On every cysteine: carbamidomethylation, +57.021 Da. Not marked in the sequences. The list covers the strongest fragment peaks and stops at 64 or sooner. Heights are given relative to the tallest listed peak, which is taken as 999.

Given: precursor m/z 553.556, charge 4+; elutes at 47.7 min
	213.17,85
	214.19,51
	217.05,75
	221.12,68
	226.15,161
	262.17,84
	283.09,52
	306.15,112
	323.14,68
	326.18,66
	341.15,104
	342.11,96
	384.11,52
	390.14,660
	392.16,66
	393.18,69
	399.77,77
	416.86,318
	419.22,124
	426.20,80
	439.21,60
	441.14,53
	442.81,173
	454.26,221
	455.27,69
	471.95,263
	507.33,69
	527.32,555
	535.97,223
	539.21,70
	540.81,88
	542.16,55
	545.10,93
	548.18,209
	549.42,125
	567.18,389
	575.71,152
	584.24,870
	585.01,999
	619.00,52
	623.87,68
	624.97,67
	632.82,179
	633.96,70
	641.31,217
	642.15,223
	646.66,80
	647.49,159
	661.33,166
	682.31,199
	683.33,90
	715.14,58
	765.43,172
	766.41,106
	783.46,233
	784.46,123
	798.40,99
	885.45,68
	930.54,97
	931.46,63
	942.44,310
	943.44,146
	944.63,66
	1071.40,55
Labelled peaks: y2 +MR 306.15, y3 +I 419.22, y4 +E 548.18, y5 +L 661.33, y6 +H 798.40, y6^2+ 399.77, y7 +S 885.45, y8 +G 942.44, y9^2+ +Q 535.97, y10^2+ +P 584.24, y10^3+ 390.14, y11^2+ +N 641.31, b3 +KIV 341.15, b4 +I 454.26, b5 +L 567.18, b6 +D 682.31, b7 +T 783.46, b7^2+ 392.16, b8 +F 930.54, b3-H2O 323.14, y13^2+ or b7-H2O 765.43, b4 isotope 455.27, b6 isotope 683.33, b7 isotope 784.46, b8 isotope 931.46, y8 isotope 943.44
Plausible peptides: {"KIVILDTFNPQGSHLEIMR": "near certain"}
Modified residues: none
Chemical formula: C99H163N27O28S
Backbone bonds with an ion: 15 of 18
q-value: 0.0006
Source protein: Uncharacterized protein YxbB (yxbB, P46326)
Precursor neutral mass: 2210.195 Da
Cleavage: one end was not made by the enzyme
Order not shown by the fragments: K1-V3, M18-R19

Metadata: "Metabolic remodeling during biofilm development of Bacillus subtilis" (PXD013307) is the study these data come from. Sample organism: Bacillus subtilis subsp. subtilis NCIB 3610 = ATCC 6051 = DSM 10. Experimental condition: strain: NCIB 3610; material: pellicle biofilm cells; time: 28 h. The protein sample was treated with trypsin for digestion. Precursor fragmentation: HCD. Fragment tolerance: 0.5 m/z.